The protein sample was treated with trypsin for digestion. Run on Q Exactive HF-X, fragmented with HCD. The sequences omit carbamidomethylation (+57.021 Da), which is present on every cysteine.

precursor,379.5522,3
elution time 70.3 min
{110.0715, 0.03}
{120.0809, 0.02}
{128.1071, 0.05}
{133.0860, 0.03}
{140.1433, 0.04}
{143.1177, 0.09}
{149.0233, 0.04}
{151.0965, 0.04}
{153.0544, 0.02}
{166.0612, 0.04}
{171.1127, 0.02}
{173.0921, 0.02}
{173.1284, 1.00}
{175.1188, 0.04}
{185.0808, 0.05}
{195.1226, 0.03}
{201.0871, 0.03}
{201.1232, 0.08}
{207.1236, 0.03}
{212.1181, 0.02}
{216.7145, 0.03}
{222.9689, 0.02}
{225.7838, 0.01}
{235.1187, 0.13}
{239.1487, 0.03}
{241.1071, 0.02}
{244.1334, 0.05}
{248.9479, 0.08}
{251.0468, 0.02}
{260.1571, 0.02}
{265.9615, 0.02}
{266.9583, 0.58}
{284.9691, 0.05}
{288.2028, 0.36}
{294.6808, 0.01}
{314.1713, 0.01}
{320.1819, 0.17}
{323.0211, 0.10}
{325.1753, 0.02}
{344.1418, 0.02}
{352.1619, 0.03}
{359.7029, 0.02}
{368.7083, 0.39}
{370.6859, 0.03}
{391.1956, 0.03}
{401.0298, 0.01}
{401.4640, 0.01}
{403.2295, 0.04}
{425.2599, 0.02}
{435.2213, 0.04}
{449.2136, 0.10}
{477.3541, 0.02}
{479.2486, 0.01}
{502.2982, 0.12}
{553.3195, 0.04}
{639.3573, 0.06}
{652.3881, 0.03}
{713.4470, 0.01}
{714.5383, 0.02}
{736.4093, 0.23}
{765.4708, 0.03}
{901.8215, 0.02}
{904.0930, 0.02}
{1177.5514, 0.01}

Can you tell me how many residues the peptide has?
It contains 10 residues.

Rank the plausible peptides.
SISIPHVDLR [almost certain]

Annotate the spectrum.
110.0715 (H immonium), 173.1284 (a2), 175.1188 (y1), 201.1232 (b2), 207.1236 (internal-PH-CO), 235.1187 (internal-PH), 260.1571 (a3), 288.2028 (y2), 320.1819 (y5^2+), 352.1619 (internal-HVD), 359.7029 (y6-H2O^2+), 368.7083 (y6^2+), 403.2295 (y3), 449.2136 (internal-PHVD), 502.2982 (y4), 639.3573 (y5), 736.4093 (y6)

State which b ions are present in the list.
b2.

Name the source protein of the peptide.
phosphoglucomutase (alpha-D-glucose-1,6-bisphosphate-dependent) (A0A0F7SJW7), residues 160 to 169.